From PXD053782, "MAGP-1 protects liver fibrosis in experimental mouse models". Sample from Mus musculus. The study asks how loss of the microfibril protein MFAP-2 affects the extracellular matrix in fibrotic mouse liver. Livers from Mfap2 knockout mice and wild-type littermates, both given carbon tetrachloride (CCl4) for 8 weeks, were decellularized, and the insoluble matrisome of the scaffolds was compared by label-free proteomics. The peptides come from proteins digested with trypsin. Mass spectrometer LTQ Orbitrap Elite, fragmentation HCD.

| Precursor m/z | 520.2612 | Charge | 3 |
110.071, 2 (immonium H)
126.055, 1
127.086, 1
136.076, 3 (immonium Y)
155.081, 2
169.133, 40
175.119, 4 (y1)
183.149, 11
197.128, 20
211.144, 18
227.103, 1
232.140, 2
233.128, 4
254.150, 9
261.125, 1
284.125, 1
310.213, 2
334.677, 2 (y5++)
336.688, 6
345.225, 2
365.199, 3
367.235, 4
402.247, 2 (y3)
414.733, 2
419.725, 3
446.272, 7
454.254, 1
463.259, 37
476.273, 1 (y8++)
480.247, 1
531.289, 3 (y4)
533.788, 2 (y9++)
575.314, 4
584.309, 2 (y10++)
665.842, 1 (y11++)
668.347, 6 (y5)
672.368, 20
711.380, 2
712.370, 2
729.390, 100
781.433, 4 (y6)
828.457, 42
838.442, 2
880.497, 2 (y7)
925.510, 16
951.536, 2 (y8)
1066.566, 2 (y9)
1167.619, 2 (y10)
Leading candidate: MPYTN[Deamidated]AVIHEVQR
Conf.: 0.90
Mods: deamidation on N5; Elemental formula: C68H107N19O21S; Monoisotopic mass: 1557.7610 Da; Explained intensity: 10%; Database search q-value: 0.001